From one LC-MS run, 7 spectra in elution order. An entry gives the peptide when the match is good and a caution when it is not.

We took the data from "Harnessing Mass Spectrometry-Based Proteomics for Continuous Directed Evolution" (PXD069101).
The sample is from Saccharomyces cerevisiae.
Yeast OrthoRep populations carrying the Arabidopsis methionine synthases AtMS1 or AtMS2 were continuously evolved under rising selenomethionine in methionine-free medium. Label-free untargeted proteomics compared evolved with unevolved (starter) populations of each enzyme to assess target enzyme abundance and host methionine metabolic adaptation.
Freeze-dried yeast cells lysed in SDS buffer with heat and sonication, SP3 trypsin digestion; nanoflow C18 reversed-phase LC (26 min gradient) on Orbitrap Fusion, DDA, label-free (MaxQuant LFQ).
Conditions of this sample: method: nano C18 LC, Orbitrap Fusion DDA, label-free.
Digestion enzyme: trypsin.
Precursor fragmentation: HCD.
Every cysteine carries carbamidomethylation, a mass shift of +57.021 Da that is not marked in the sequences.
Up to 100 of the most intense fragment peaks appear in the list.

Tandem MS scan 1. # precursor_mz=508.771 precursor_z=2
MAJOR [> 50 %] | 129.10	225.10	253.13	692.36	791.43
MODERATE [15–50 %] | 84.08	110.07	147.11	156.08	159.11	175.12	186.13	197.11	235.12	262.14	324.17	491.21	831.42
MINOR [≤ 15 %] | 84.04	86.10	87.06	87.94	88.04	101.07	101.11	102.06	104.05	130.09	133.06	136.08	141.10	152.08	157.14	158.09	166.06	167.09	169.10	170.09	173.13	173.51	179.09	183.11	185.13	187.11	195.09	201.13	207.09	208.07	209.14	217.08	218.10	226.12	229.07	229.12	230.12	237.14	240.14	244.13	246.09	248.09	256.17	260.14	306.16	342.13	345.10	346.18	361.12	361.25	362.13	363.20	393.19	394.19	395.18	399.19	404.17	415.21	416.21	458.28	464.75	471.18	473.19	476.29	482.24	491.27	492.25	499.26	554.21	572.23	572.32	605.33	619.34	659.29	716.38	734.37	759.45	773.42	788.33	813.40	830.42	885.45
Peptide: SHVSEISTR selected as M+1
ID confidence: 0.90
Peak labels:
| m/z | ion |
|---|---|
| 225.10 | b2 |
| 692.36 | y6 |
| 791.43 | y7 |
| 324.17 | b3 |
| 110.07 | immonium H |
| 197.11 | a2 |
| 175.12 | y1 |
| 86.10 | immonium L/I |
| 476.29 | y4 |
| 464.75 | y8^2+ |
| 393.19 | b4-H2O |
| 458.28 | y4-H2O |
| 102.06 | immonium E |
| 84.04 | immonium E-H2O |
| 158.09 | y1-NH3 |
| 207.09 | b2-H2O |
| 306.16 | b3-H2O |
| 773.42 | y7-H2O |
| 605.33 | y5 |
| 363.20 | y3 |
| 346.18 | y3-NH3 |
| 499.26 | prec-H2O^2+ |

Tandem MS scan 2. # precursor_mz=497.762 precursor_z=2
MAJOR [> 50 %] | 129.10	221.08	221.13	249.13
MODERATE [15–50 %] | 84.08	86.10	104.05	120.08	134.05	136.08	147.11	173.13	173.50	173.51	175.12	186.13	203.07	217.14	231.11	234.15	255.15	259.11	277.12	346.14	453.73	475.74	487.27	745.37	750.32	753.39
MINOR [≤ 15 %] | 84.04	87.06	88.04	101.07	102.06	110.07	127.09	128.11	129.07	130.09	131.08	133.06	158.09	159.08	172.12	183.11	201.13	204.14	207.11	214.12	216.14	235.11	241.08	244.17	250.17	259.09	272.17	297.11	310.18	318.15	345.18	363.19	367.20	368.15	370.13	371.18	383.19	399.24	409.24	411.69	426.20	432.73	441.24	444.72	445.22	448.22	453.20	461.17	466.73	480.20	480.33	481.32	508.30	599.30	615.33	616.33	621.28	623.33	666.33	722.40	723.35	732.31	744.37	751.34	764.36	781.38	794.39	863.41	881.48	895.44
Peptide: SANVDVPHR
ID confidence: 0.75
Close rivals: SANVDVHPR, probability 0.15
The order of two neighbouring residues is in doubt.
Peak labels, assuming the first:
| m/z | ion |
|---|---|
| 175.12 | y1 |
| 623.33 | y5 |
| 409.24 | y3 |
| 87.06 | immonium N |
| 110.07 | immonium H |
| 508.30 | y4 |
| 131.08 | a2 |
| 88.04 | immonium D |
| 159.08 | b2 |
| 722.40 | y6 |
| 158.09 | y1-NH3 |

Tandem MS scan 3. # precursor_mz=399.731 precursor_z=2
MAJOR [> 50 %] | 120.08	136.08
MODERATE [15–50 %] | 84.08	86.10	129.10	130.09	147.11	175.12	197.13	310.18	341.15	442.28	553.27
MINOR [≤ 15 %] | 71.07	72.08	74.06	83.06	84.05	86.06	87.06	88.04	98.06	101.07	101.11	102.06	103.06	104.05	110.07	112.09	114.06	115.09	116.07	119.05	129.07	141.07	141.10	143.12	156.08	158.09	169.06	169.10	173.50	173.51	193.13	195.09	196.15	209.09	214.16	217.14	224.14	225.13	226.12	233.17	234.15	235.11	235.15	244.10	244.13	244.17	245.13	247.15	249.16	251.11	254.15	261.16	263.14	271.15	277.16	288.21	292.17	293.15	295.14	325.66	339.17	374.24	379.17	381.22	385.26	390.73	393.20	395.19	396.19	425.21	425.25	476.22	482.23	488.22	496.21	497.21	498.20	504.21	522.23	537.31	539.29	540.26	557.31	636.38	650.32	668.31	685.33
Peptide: QLDGPLR
ID confidence: 0.99
Peak labels:
| m/z | ion |
|---|---|
| 86.10 | immonium L/I |
| 442.28 | y4 |
| 175.12 | y1 |
| 557.31 | y5 |
| 84.05 | immonium Q-NH3 |
| 390.73 | prec-H2O^2+ |
| 385.26 | y3 |
| 214.16 | a2 |
| 288.21 | y2 |
| 225.13 | b2-NH3 |
| 158.09 | y1-NH3 |
| 539.29 | y5-H2O |
| 101.07 | a1 |
| 396.19 | b4-H2O |
| 224.14 | b2-H2O |
| 88.04 | immonium D |
| 339.17 | b3-H2O |
| 112.09 | immonium R-NH3 |
| 425.25 | y4-NH3 |

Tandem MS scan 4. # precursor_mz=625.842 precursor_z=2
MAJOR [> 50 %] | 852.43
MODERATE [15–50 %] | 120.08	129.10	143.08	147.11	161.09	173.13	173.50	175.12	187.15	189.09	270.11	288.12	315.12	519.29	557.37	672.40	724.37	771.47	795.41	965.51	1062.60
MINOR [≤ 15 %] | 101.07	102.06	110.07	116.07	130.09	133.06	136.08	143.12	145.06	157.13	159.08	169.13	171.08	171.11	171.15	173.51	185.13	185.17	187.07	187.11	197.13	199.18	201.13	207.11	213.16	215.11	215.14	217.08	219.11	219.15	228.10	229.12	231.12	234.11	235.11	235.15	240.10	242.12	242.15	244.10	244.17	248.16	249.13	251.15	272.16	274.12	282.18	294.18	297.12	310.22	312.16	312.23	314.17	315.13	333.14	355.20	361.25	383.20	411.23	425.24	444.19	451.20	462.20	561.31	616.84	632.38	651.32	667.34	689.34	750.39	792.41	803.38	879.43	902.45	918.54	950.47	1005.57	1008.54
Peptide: STGSFVDPVITK
ID confidence: 0.99
Peak labels:
| m/z | ion |
|---|---|
| 557.37 | y5 |
| 120.08 | immonium F |
| 1062.60 | y10 |
| 771.47 | y7 |
| 189.09 | b2 |
| 129.10 | y1-H2O |
| 672.40 | y6 |
| 161.09 | a2 |
| 147.11 | y1 |
| 918.54 | y8 |
| 248.16 | y2 |
| 228.10 | b3-H2O |
| 171.08 | b2-H2O |
| 1005.57 | y9 |
| 361.25 | y3 |
| 130.09 | y1-NH3 |
| 312.16 | int(VDP) |
| 315.13 | b4-H2O |
| 425.24 | int(DPVI) |
| 310.22 | int(PVI) |
| 333.14 | b4 |
| 411.23 | int(VDPV) |
| 616.84 | prec-H2O^2+ |
| 462.20 | b5-H2O |

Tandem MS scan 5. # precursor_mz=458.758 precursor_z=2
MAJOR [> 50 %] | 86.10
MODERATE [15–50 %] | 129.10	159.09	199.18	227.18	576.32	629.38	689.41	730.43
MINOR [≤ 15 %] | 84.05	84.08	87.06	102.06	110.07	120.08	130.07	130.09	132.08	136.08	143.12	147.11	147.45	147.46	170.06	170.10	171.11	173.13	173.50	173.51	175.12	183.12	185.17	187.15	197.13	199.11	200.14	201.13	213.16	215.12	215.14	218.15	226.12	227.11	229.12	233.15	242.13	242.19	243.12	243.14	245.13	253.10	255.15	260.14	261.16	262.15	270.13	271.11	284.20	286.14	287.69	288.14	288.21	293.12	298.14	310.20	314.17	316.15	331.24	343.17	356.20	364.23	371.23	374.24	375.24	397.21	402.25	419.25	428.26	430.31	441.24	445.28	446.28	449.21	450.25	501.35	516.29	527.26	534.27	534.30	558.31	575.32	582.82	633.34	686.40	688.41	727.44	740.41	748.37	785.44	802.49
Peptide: WTINNLR
ID confidence: 0.99
Peak labels:
| m/z | ion |
|---|---|
| 86.10 | immonium L/I |
| 159.09 | immonium W |
| 629.38 | y5 |
| 730.43 | y6 |
| 516.29 | y4 |
| 175.12 | y1 |
| 402.25 | y3 |
| 260.14 | a2 |
| 450.25 | prec-NH3^2+ |
| 288.14 | b2 |
| 288.21 | y2 |
| 87.06 | immonium N |
| 270.13 | b2-H2O |

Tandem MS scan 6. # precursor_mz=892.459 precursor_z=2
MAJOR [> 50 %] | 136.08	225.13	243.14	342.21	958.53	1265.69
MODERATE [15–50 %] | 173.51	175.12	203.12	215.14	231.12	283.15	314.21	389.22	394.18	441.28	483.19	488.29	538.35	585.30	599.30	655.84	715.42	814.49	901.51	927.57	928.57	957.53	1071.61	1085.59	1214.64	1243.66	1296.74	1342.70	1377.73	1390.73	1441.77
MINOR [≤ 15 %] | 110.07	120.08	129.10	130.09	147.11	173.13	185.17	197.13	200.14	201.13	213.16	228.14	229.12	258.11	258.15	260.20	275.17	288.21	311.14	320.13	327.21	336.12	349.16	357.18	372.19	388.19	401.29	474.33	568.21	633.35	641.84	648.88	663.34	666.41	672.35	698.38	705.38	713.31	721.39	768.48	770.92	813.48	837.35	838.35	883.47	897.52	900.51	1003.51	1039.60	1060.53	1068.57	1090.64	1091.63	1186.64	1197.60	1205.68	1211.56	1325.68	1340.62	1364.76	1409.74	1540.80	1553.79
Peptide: MVYFGDIGPNSETLLK
ID confidence: 0.99
Peak labels:
| m/z | ion |
|---|---|
| 958.53 | y9 |
| 136.08 | immonium Y |
| 203.12 | a2 |
| 1243.66 | y12 |
| 231.12 | b2 |
| 901.51 | y8 |
| 1390.73 | y13 |
| 394.18 | b3 |
| 1071.61 | y10 |
| 483.19 | int(YFGD) |
| 147.11 | y1 |
| 120.08 | immonium F |
| 1186.64 | y11 |
| 1553.79 | y14 |
| 474.33 | y4 |
| 713.31 | b6 |
| 320.13 | int(FGD) |
| 130.09 | y1-NH3 |
| 129.10 | y1-H2O |
| 260.20 | y2 |
Likely co-fragmented peptide: ELYGDNYLVNLVNQK (2+), giving b2 243.14, y2 275.17, y3 389.22, y4 488.29, y6 715.42, y7 814.49, y8 927.57, y9 1090.64

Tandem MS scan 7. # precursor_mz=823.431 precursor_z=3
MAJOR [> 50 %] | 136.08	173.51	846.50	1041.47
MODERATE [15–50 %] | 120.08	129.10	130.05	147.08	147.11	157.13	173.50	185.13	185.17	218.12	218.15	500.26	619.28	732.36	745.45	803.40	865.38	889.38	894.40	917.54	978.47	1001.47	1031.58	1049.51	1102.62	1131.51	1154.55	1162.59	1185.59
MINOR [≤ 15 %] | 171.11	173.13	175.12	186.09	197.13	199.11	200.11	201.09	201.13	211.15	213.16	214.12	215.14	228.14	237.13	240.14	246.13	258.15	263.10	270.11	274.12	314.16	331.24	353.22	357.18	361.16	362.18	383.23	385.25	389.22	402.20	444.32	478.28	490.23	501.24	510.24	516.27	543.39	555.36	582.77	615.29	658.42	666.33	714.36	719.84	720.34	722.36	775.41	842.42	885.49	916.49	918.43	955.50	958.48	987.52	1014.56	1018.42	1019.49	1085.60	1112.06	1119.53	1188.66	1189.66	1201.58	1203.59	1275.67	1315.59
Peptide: LAPTYQELADTYANATSDVLIAK
ID confidence: 0.99
Peak labels:
| m/z | ion |
|---|---|
| 136.08 | immonium Y |
| 846.50 | y8 |
| 1031.58 | y10 |
| 218.15 | y2 |
| 803.40 | b7 |
| 1102.62 | y11 |
| 1185.59 | b11-H2O |
| 129.10 | y1-H2O |
| 917.54 | y9 |
| 619.28 | int(PTYQE) |
| 732.36 | int(PTYQEL) |
| 157.13 | a2 |
| 185.13 | b2 |
| 745.45 | y7 |
| 147.11 | y1 |
| 201.13 | y2-NH3 |
| 331.24 | y3 |
| 1203.59 | b11 |
| 490.23 | int(PTYQ) |
| 1014.56 | y10-NH3 |
| 987.52 | b9 |
| 444.32 | y4 |
| 658.42 | y6 |
| 1085.60 | y11-NH3 |
| 383.23 | b4 |
| 543.39 | y5 |
| 916.49 | b8 |
| 775.41 | a7 |
| 362.18 | int(PTY) |